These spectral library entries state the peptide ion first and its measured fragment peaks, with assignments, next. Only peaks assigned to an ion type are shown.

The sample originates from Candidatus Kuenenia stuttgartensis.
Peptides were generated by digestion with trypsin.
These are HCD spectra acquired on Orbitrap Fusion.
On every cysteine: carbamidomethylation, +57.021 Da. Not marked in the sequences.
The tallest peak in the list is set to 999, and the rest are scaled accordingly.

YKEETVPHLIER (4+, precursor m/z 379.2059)
136.077 : 654 [immonium Y],
158.093 : 29 [y1-17],
175.120 : 313 [y1],
199.182 : 61 [internal-LI-28],
207.125 : 129 [internal-PH-28],
213.088 : 39 [internal-ET-18],
215.140 : 20 [internal-IE-28],
223.157 : 86 [internal-HL-28],
227.177 : 22 [internal-LI],
231.099 : 40 [internal-ET],
235.120 : 475 [internal-PH],
240.136 : 69 [internal-KE-18],
241.083 : 41 [internal-EE-18],
243.135 : 23 [internal-IE],
251.152 : 103 [internal-HL],
258.146 : 40 [internal-KE],
259.094 : 44 [internal-EE],
275.141 : 43 [b2-17],
287.136 : 61 [y2-17],
292.167 : 62 [b2],
304.163 : 116 [y2],
334.200 : 575 [y5^2],
342.131 : 71 [internal-EET-18],
348.205 : 50 [internal-PHL],
360.142 : 35 [internal-EET],
364.236 : 19 [internal-HLI],
369.179 : 27 [internal-KEE-18],
373.721 : 35 [y6-18^2],
382.726 : 371 [y6^2],
387.190 : 26 [internal-KEE],
400.221 : 30 [y3-17],
403.200 : 22 [b3-18],
404.184 : 17 [b3-17],
417.248 : 428 [y3],
421.210 : 49 [b3],
488.239 : 28 [internal-KEET],
493.280 : 19 [internal-HLIE],
513.306 : 31 [y4-17],
530.333 : 999 [y4],
550.254 : 18 [b4],
590.333 : 17 [internal-PHLIE],
633.292 : 54 [b5-18],
650.365 : 25 [y5-17],
651.302 : 35 [b5],
667.393 : 369 [y5],
764.446 : 377 [y6],
964.563 : 18 [y8]
Estimated confidence: high, 99%

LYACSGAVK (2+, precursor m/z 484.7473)
129.103 : 34 [y1-18],
130.087 : 26 [y1-17],
133.044 : 21 [immonium C(cam)],
136.077 : 665 [immonium Y],
147.114 : 58 [y1],
207.114 : 45 [internal-YA-28],
216.099 : 27 [internal-SGA],
232.076 : 30 [internal-AC],
235.109 : 24 [internal-YA],
246.183 : 69 [y2],
249.161 : 659 [a2],
277.156 : 153 [b2],
305.093 : 22 [internal-CSG],
315.168 : 26 [internal-SGAV],
317.220 : 30 [y3],
348.194 : 15 [b3],
374.242 : 69 [y4],
376.131 : 79 [internal-ACSG],
395.141 : 14 [internal-YAC],
428.208 : 14 [y8^2],
461.274 : 159 [y5],
604.279 : 13 [y6-17],
621.306 : 247 [y6],
674.333 : 17 [y7-18],
692.344 : 999 [y7],
855.408 : 339 [y8]
Estimated confidence: high, 99%

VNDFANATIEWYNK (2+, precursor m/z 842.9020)
120.082 : 161 [immonium F],
129.103 : 141 [y1-18],
130.087 : 39 [y1-17],
136.077 : 62 [immonium Y],
147.114 : 101 [y1],
159.093 : 54 [immonium W],
186.088 : 39 [internal-AN],
186.125 : 70 [a2],
197.093 : 132 [b2-17],
214.120 : 392 [b2],
219.114 : 48 [internal-FA],
230.078 : 230 [internal-ND],
235.109 : 107 [internal-DF-28],
244.131 : 76 [y2-17],
261.157 : 419 [y2],
263.104 : 105 [internal-DF],
278.115 : 39 [internal-YN],
311.137 : 54 [b3-18],
312.121 : 113 [b3-17],
316.131 : 77 [internal-EW],
329.147 : 999 [b3],
333.158 : 47 [internal-FAN],
334.142 : 100 [internal-DFA],
344.183 : 67 [internal-TIE],
377.148 : 337 [internal-NDF],
407.195 : 48 [y3-17],
424.221 : 516 [y3],
429.216 : 51 [internal-IEW],
448.185 : 252 [internal-NDFA],
448.221 : 159 [a4],
459.190 : 57 [b4-17],
476.217 : 63 [b4],
530.264 : 62 [internal-TIEW],
547.254 : 67 [b5],
593.275 : 64 [y4-17],
610.302 : 691 [y4],
644.271 : 103 [b6-17],
715.309 : 77 [b7-17],
721.334 : 89 [y5-18],
732.335 : 74 [b7],
739.345 : 616 [y5],
833.384 : 40 [b8],
852.430 : 344 [y6],
953.478 : 723 [y7],
1006.507 : 47 [y8-18],
1024.516 : 502 [y8],
1120.550 : 45 [y9-18],
1121.533 : 110 [y9-17],
1138.559 : 753 [y9],
1191.586 : 43 [y10-18],
1192.572 : 94 [y10-17],
1209.596 : 722 [y10],
1356.666 : 253 [y11],
1471.693 : 239 [y12]
Estimated confidence: high, 99%

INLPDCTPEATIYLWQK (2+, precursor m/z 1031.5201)
147.114 : 41 [y1],
159.093 : 82 [immonium W],
185.093 : 36 [internal-PD-28],
200.141 : 99 [a2],
211.109 : 97 [b2-17],
213.088 : 152 [internal-PD],
228.136 : 999 [b2],
257.162 : 72 [y2-18],
258.146 : 94 [y2-17],
275.173 : 113 [y2],
298.141 : 54 [internal-PEA],
315.147 : 68 [internal-WQ],
326.173 : 42 [internal-LPD],
341.220 : 154 [b3],
373.120 : 217 [internal-PDC],
461.253 : 286 [y3],
474.168 : 208 [internal-PDCT],
574.338 : 192 [y4],
624.838 : 52 [y10^2],
675.338 : 62 [internal-PEATIY],
700.265 : 37 [internal-PDCTPE],
737.402 : 287 [y5],
814.381 : 72 [b7],
850.485 : 82 [y6],
852.414 : 38 [y14-18^2],
852.915 : 56 [y14-18^2 M+1],
861.418 : 219 [y14^2],
861.920 : 334 [y14^2 M+1],
917.960 : 105 [y15^2],
918.462 : 175 [y15^2 M+1],
951.535 : 119 [y7],
1022.572 : 105 [y8],
1151.614 : 46 [y9],
1248.668 : 855 [y10],
1349.716 : 138 [y11],
1509.748 : 72 [y12],
1510.751 : 77 [y12 M+1],
1624.778 : 48 [y13],
1625.779 : 65 [y13 M+1],
1721.828 : 189 [y14],
1722.831 : 254 [y14 M+1]
Estimated confidence: high, 99%

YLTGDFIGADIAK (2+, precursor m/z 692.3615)
120.082 : 82 [immonium F],
129.103 : 37 [y1-18],
130.087 : 21 [y1-17],
136.077 : 674 [immonium Y],
147.114 : 56 [y1],
159.077 : 27 [internal-TG],
187.145 : 19 [internal-LT-28],
201.125 : 27 [y2-17],
215.140 : 53 [internal-LT],
218.151 : 92 [y2],
229.120 : 16 [internal-DI],
233.166 : 25 [internal-FI-28],
244.094 : 27 [internal-GAD],
249.161 : 999 [a2],
261.161 : 34 [internal-FI],
274.105 : 115 [internal-TGD],
277.156 : 326 [b2],
320.126 : 26 [internal-GDF],
331.236 : 79 [y3],
357.179 : 64 [internal-IGAD],
378.205 : 52 [b3],
387.189 : 20 [internal-LTGD],
421.174 : 68 [internal-TGDF],
433.211 : 30 [internal-GDFI],
446.264 : 95 [y4],
494.759 : 26 [y10-18^2],
517.301 : 64 [y5],
532.243 : 35 [b5-18],
545.286 : 20 [y11-18^2],
550.254 : 18 [b5],
574.323 : 500 [y6],
601.828 : 51 [y12-18^2],
679.312 : 34 [b6-18],
683.360 : 57 [precursor-18^2],
687.408 : 245 [y7],
792.398 : 21 [b7-18],
834.477 : 245 [y8],
949.504 : 138 [y9],
988.511 : 52 [y10-18],
1006.526 : 381 [y10],
1035.483 : 23 [b10-18],
1089.563 : 41 [y11-18],
1107.574 : 929 [y11],
1220.659 : 60 [y12]
Estimated confidence: high, 99%